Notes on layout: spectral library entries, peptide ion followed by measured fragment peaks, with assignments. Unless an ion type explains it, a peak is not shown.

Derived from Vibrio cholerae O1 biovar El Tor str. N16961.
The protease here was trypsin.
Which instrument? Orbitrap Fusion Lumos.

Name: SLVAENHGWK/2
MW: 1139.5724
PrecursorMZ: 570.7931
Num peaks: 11
110.071 37 immonium H
129.102 63 y1-H2O
130.086 23 y1-NH3
147.113 38 y1
173.128 100 a2
201.123 69 b2
470.735 33 y8 2+
527.274 16 y4
770.359 22 y6
841.390 72 y7
940.464 60 y8
Certainty: 0.99